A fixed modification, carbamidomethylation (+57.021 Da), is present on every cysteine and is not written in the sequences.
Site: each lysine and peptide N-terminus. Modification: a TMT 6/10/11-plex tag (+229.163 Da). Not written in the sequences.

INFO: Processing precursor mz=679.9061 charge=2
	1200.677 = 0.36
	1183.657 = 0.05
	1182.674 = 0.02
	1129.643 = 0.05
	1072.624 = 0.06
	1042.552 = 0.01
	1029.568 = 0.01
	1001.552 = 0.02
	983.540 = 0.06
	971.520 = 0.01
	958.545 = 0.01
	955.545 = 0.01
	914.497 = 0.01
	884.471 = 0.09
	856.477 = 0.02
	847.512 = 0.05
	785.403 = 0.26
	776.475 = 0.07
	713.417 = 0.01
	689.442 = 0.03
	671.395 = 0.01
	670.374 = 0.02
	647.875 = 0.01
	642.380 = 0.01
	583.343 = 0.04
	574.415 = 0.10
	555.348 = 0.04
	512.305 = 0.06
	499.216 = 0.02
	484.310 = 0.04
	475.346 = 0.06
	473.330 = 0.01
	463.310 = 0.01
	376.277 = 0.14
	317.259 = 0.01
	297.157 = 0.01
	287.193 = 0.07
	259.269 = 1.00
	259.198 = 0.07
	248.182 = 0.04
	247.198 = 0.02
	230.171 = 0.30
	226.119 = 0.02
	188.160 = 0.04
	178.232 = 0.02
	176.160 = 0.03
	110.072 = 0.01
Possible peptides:
1) QGAPSAIEK	0.50
2) QGPASAIEK	0.35
The order of two neighbouring residues is in doubt.
Peak labels (best match): intact tag (230.171); y1 (376.277); a4 (555.348); b4 (583.343); a5 (642.380); b5 (670.374); precursor-NH3++ (671.395); y4 (689.442); y5 (776.475); a8 (955.545); b8 (983.540)

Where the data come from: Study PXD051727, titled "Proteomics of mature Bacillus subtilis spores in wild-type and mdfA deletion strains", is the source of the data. The specimen is from Bacillus subtilis PY79. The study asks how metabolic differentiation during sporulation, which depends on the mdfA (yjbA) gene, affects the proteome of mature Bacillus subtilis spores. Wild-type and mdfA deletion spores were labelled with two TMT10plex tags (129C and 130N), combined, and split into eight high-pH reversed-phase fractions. The sample: strain: PY79; material: mature spores; extract: high pH reversed-phase peptide fraction; fraction: 3. The enzyme used for digestion was trypsin. The instrument in this experiment was Orbitrap Fusion.